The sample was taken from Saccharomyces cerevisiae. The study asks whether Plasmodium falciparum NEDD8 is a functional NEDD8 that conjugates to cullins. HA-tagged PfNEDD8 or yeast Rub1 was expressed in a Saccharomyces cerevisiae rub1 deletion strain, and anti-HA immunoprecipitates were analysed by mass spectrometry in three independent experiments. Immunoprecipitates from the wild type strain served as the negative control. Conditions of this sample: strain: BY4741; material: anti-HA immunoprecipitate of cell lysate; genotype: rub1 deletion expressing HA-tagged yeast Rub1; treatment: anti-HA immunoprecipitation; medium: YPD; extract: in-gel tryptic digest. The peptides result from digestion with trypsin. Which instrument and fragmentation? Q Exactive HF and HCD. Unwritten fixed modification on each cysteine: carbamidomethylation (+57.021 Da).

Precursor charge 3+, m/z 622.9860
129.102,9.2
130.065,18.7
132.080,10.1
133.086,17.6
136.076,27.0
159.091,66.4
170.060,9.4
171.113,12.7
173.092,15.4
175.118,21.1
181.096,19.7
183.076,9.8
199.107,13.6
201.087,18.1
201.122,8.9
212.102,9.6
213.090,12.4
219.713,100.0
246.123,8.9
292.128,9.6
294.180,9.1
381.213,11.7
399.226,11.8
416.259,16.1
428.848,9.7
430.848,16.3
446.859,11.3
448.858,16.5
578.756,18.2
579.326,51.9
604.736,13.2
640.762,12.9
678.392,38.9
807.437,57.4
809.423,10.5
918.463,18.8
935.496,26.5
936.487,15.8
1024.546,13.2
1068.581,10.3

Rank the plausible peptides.
EAFPTLSWQEVYQLR (secure)

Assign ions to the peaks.
y1 +R 175.118 | y3 +QL 416.259 | y4 +Y 579.326 | y5 +V 678.392 | y6 +E 807.437 | y7 +Q 935.496 | b2 +EA 201.087 | y7-NH3 918.463 | b2-H2O 183.076 | a2 173.092 | int(PT-CO) 171.113 | int(PT-H2O) 181.096 | int(PT) 199.107 | int(LS) 201.122 | int(YQ) 292.128 | int(PTLS) 399.226 | Imm-Y 136.076 | Imm-W 159.091

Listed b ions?
b2.

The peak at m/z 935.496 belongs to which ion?
The peak at m/z 935.496 is assigned to y7, which represents the last 7 residues (QEVYQLR), charge 1+.